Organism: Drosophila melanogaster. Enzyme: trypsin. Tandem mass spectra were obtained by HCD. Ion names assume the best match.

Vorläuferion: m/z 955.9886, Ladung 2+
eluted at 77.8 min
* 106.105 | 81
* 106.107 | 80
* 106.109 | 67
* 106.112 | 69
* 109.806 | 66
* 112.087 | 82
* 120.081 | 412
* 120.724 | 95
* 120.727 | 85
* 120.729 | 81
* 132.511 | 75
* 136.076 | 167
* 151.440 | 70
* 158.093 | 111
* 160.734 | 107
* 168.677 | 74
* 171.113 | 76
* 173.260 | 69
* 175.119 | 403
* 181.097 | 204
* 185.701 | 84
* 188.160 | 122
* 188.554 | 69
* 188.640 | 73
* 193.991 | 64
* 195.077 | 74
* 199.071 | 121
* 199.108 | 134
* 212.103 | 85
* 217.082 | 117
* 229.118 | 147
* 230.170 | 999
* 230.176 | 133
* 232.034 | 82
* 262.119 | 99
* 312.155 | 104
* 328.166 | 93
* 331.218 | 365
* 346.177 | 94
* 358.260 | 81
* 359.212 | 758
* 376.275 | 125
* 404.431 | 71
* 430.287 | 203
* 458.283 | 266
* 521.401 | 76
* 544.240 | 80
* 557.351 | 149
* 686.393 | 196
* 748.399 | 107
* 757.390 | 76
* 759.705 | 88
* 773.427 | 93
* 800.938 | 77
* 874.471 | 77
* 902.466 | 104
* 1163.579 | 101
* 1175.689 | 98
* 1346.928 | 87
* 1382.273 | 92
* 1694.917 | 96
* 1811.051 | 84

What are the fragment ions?
m/z 175.119: y_1
m/z 748.399: y_6
m/z 359.212: b_1
m/z 458.283: b_2
m/z 557.351: b_3
m/z 686.393: b_4
m/z 773.427: b_5
m/z 902.466: b_6
m/z 1163.579: b_8
m/z 158.093: y_1-NH3
m/z 331.218: a_1
m/z 430.287: a_2
m/z 874.471: a_6
m/z 328.166: internal PTF-H2O
m/z 346.177: internal PTF
m/z 112.087: immonium R-NH3
m/z 120.081: immonium F
m/z 230.170: intact tag

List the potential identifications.
(tmt)-EVVESEFNPTFVER
ID confidence: very strong, 99%

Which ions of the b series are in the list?
b1, b2, b3, b4, b5, b6 and b8.